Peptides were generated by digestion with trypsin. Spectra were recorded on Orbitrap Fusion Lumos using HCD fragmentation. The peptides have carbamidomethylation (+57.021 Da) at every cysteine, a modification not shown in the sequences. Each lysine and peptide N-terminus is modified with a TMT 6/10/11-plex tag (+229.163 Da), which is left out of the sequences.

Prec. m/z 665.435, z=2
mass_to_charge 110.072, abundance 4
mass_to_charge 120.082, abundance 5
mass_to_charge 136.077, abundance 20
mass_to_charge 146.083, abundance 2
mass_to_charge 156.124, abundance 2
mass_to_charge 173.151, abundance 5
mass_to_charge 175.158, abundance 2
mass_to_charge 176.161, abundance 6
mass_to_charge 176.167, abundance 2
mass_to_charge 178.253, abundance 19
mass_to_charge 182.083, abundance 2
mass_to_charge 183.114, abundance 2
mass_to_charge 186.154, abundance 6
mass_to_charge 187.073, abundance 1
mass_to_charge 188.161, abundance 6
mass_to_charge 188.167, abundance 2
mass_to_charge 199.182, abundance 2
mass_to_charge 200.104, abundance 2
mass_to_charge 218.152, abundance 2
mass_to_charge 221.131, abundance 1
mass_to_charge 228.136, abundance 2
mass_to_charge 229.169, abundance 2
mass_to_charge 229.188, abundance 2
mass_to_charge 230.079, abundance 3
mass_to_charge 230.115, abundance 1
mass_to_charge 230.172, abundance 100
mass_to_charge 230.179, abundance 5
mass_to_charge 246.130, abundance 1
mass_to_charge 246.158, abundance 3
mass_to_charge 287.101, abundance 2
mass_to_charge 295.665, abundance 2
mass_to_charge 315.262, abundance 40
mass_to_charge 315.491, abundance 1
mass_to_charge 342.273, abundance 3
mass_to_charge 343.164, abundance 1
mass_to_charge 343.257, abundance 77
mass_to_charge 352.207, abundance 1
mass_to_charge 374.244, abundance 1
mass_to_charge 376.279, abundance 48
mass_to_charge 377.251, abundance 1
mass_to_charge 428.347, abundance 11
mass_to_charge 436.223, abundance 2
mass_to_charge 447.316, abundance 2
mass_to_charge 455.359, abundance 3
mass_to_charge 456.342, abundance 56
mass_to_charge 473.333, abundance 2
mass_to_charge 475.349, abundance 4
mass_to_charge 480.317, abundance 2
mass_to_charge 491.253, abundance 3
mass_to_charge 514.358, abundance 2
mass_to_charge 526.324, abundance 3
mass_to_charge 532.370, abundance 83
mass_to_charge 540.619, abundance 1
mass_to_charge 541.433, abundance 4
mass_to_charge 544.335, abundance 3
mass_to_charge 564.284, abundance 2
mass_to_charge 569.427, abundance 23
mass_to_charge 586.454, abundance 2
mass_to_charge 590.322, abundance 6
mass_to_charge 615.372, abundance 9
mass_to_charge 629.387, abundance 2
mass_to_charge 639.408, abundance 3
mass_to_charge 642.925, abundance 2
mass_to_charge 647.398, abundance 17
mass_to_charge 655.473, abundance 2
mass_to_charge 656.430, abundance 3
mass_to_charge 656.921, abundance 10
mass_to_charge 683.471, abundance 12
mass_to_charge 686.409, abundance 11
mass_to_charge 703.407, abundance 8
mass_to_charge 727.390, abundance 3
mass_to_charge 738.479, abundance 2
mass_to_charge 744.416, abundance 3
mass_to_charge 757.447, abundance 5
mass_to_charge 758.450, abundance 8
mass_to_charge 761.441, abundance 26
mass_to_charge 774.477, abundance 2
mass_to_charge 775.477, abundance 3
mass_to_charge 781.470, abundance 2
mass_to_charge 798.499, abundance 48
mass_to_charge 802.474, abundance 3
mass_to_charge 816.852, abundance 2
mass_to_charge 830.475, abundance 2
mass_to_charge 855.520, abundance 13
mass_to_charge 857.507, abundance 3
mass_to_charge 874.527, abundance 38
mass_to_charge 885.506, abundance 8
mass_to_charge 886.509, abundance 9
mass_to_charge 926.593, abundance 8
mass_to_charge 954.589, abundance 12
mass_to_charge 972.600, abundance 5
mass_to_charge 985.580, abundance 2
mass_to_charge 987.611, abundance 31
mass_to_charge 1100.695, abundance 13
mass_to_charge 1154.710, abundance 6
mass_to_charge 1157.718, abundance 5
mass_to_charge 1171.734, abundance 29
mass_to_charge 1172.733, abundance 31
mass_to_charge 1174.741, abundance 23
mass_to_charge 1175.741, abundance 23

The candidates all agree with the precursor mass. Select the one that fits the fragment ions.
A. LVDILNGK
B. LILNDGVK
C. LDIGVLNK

Answer: B

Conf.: 0.99
Fragment assignments:
* 376.28 = y1
* 475.35 = y2
* 532.37 = y3
* 647.40 = y4
* 761.44 = y5
* 874.53 = y6
* 987.61 = y7
* 343.26 = b1
* 456.34 = b2
* 569.43 = b3
* 683.47 = b4
* 798.50 = b5
* 855.52 = b6
* 954.59 = b7
* 514.36 = y3-H2O
* 629.39 = y4-H2O
* 744.42 = y5-NH3
* 857.51 = y6-NH3
* 781.47 = b5-NH3
* 315.26 = a1
* 428.35 = a2
* 541.43 = a3
* 655.47 = a4
* 926.59 = a7
* 656.43 = prec-H2O 2+
* 656.92 = prec-NH3 2+
* 228.14 = int. LN
* 230.08 = int. ND
* 287.10 = int. NDG
* 343.16 = int. LND
* 230.17 = tag ion